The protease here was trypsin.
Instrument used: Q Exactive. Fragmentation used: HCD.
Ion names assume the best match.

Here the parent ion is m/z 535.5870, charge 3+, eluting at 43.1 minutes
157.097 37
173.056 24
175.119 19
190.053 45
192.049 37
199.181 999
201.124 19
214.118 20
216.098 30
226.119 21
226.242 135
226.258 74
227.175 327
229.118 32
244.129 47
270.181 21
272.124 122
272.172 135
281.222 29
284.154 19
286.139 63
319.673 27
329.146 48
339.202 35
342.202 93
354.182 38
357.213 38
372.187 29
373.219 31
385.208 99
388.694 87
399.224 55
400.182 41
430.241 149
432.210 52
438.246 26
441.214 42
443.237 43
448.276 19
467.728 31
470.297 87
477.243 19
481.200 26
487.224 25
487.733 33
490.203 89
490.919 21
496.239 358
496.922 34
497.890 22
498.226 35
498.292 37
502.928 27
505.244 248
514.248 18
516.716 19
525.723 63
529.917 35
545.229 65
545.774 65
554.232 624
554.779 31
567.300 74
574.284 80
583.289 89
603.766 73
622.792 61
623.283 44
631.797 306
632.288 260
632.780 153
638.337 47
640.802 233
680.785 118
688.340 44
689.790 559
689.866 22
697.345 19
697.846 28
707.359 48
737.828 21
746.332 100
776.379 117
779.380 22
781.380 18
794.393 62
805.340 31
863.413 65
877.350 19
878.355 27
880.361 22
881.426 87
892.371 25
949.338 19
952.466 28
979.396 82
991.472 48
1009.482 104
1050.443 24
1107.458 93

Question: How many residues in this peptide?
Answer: Number of residues: 16.

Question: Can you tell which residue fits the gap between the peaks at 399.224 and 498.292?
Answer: Difference 99.068, in line with valine (V) (residue mass 99.068).

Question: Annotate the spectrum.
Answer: 175.119 (y1), 272.172 (y2), 373.219 (y3), 430.241 (y4), 567.300 (y5), 284.154 (y5^2+), 638.337 (y6), 319.673 (y6^2+), 805.340 (y7), 892.371 (y8), 979.396 (y9), 490.203 (y9^2+), 1050.443 (y10), 525.723 (y10^2+), 1107.458 (y11), 554.232 (y11^2+), 603.766 (y12^2+), 689.790 (y14^2+), 746.332 (y15^2+), 497.890 (y15^3+), 227.175 (b2), 342.202 (b3), 399.224 (b4), 498.292 (b5), 707.359 (y7-H3PO4), 354.182 (y7-H3PO4^2+), 794.393 (y8-H3PO4), 881.426 (y9-H3PO4), 441.214 (y9-H3PO4^2+), 481.200 (y9-H2O^2+), 952.466 (y10-H3PO4), 516.716 (y10-H2O^2+), 1009.482 (y11-H3PO4), 505.244 (y11-H3PO4^2+), 545.229 (y11-H2O^2+), 554.779 (y12-H3PO4^2+), 583.289 (y13-H3PO4^2+), 640.802 (y14-H3PO4^2+), 680.785 (y14-H2O^2+), 697.345 (y15-H3PO4^2+), 199.181 (a2), 470.297 (a5), 502.928 (prec-H3PO4^3+), 157.097 (int GV), 173.056 (int DG), 201.124 (int LD-CO), 214.118 (int GVG), 216.098 (int GAS), 229.118 (int LD), 272.124 (int DGV), 286.139 (int LDG), 329.146 (int DGVG), 385.208 (int LDGV), 498.226 (y15^3+ isotope), 697.846 (y15-H3PO4^2+ isotope)

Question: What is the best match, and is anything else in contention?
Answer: LLDGVGASSS(ph)AHGTPR - 98%